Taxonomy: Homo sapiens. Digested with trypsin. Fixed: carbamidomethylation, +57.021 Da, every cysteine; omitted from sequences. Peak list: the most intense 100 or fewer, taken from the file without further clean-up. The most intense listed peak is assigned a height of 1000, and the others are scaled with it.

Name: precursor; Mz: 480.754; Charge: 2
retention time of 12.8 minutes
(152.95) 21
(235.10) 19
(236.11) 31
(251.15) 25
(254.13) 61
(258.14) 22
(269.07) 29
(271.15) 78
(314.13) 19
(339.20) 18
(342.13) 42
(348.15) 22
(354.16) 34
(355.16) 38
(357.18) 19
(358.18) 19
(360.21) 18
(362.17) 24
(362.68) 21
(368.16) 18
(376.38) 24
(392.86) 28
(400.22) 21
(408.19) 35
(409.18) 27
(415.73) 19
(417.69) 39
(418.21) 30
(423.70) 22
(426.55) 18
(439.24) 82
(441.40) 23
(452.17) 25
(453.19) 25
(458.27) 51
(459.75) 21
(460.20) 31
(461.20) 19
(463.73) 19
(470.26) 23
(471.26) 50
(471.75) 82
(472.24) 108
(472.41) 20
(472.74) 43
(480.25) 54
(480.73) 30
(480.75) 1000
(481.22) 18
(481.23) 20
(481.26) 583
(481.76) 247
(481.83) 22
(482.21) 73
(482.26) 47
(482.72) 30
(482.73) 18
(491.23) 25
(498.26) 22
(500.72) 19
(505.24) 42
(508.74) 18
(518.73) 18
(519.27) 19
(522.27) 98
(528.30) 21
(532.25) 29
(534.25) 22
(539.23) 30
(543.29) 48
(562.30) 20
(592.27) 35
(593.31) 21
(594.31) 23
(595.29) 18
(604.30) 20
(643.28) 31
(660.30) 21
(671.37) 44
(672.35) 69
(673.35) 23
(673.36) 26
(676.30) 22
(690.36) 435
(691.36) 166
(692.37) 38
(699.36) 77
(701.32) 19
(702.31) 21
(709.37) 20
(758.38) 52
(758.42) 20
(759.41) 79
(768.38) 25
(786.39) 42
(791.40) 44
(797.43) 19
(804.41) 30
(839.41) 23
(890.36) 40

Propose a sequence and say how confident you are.
1. NRPAPYSR: confident, 98%

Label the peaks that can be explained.
prec 2+ = 480.75 | prec 2+ 13C = 481.26 | y6 = 690.36 | prec 2+ 13C2 = 481.76 | y6 13C = 691.36 | prec-NH3 2+ = 472.24 | y4 = 522.27 | b4 = 439.24 | prec-H2O 2+ = 471.75 | b2 = 271.15 | b6 = 699.36 | y6-H2O = 672.35 | b2-NH3 = 254.13 | prec 2+ 13C3 = 482.26 | a6 = 671.37 | prec-NH3 2+ 13C = 472.74 | b7 = 786.39 | y4-NH3 = 505.24 | y6 13C2 = 692.37 | y3-NH3 = 408.19 | y6-H2O 13C = 673.36 | b7-H2O = 768.38 | int. PYS = 348.15 | y5 = 593.31 | b5-NH3 = 519.27

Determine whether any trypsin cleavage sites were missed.
No.

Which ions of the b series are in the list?
b2, b4, b6 and b7.

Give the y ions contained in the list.
y4, y5 and y6.

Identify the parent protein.
THO complex subunit 4 (ALYREF, Q86V81), residues 72 to 79.